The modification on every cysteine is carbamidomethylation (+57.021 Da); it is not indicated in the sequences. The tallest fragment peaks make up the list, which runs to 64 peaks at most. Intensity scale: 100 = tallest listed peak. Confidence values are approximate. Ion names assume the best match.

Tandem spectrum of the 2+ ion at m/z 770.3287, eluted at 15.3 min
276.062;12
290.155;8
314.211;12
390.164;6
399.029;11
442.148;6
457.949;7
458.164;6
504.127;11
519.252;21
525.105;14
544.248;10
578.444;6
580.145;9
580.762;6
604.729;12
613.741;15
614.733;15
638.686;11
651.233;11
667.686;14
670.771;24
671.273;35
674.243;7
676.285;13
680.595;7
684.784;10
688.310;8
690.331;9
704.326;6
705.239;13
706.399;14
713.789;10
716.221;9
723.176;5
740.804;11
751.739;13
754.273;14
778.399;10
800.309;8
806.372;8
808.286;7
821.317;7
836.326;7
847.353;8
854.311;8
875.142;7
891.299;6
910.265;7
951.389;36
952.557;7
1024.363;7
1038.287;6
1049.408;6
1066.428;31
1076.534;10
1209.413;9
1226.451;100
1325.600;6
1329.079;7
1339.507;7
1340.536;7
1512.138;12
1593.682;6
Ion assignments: 314.211 [b3] | 519.252 [y4] | 604.729 [y10-H2O^2] | 613.741 [y10^2] | 676.285 [b6] | 704.326 [y6] | 836.326 [b7] | 847.353 [y7-NH3] | 951.389 [y8] | 1049.408 [y9-NH3] | 1066.428 [y9] | 1209.413 [y10-NH3] | 1226.451 [y10]
Call: TVICDSCGQTQDR
How sure: 0.99
Other contenders: nothing close
Elemental formula: C58H98N20O25S2 | Share of listed intensity explained: 36% | Backbone bonds with an ion: 6 of 12 | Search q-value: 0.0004 | Source protein: Lamin A (LOC116036134, A0A8C9YNR2) | Observed mass: 1538.643 Da | Order taken from the database: T1-I3, G8-Q9, T10-R13

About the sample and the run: Proteins were subjected to digestion with trypsin. The measurements were made on timsTOF Pro.